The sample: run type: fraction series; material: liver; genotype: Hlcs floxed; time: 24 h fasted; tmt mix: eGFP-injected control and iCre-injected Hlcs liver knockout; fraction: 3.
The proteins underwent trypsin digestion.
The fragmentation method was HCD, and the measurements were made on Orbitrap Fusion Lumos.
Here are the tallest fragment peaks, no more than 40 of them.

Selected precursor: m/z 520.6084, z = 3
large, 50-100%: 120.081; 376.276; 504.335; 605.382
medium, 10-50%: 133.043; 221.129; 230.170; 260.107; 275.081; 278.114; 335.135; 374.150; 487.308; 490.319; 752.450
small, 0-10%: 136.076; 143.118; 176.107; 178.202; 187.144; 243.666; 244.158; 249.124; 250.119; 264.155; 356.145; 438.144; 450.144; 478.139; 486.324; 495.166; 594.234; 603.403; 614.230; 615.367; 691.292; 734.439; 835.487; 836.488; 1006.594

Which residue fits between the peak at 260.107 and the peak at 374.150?
The gap comes to 114.043. The residue that fits is asparagine (N), residue mass 114.043.

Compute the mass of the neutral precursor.
Neutral mass: 1558.803 Da; formula: (m/z − 1.00728) × 3.

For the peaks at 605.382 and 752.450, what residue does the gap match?
The peaks are 147.068 apart, matching phenylalanine (F) with residue mass 147.068.

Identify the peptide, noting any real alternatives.
1. VC(cam)NYGLTFTQK(tmt) - 0.99

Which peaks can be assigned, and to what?
- 376.276: y1
- 504.335: y2
- 605.382: y3
- 752.450: y4
- 260.107: b2
- 374.150: b3
- 594.234: b5
- 486.324: y2-18
- 487.308: y2-17
- 244.158: y2-17^2
- 734.439: y4-18
- 835.487: y5-18
- 221.129: internal TF-28
- 249.124: internal TF
- 250.119: internal NY-28
- 275.081: internal C(cam)N
- 278.114: internal NY
- 335.135: internal NYG
- 438.144: internal C(cam)NY
- 495.166: internal C(cam)NYG
- 120.081: imm. F
- 133.043: imm. C(cam)
- 136.076: imm. Y
- 230.170: tag ion

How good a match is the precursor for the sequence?
From the calculated m/z, 520.6078, an error of +1.1 ppm follows.

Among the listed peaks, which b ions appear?
b2, b3 and b5.